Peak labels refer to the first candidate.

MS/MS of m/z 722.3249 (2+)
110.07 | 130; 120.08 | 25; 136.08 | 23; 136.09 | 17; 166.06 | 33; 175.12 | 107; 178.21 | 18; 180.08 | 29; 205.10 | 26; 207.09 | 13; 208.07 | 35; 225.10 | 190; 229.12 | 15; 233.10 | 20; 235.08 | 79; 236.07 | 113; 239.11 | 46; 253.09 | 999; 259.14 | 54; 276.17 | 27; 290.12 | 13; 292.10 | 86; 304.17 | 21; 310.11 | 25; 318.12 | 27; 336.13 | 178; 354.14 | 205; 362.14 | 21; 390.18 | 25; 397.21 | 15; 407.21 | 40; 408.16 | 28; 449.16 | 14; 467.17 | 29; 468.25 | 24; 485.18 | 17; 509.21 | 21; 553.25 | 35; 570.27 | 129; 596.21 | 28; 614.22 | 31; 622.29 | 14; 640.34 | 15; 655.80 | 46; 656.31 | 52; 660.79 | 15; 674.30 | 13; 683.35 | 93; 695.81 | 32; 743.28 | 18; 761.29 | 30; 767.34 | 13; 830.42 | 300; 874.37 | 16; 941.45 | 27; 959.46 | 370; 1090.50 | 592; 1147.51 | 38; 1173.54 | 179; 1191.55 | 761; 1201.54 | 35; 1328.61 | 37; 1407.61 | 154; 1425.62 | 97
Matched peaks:
mz,ion
175.12,y1 +R
276.17,y2 +T
407.21,y3 +M
570.27,y4 +Y
683.35,y5 +I
830.42,y6 +F
959.46,y7 +E
1090.50,y8 +M
1191.55,y9 +T
1328.61,y10 +H
253.09,b2 +DH
354.14,b3 +T
485.18,b4 +M
614.22,b5 +E
761.29,b6 +F
874.37,b7 +I
259.14,y2-NH3
390.18,y3-NH3
553.25,y4-NH3
941.45,y7-H2O
1173.54,y9-H2O
655.80,y10-H2O++
235.08,b2-H2O
336.13,b3-H2O
467.17,b4-H2O
596.21,b5-H2O
743.28,b6-H2O
225.10,a2
205.10,internal TM-CO
233.10,internal TM
239.11,internal HT
362.14,internal TME
408.16,internal MEF
509.21,internal TMEF
110.07,immonium H
120.08,immonium F
136.08,immonium Y
Likeliest peptide: DHTMEFIYMTR, 99%
PTMs: none; Molecular formula: C63H94N16O19S2; Calculated monoisotopic mass: 1442.6323 Da; Error: +2.1 ppm; Matched intensity: 84%; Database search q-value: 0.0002

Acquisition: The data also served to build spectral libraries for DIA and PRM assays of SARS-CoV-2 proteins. Protease for the digest: trypsin. Acquired on Orbitrap Fusion Lumos.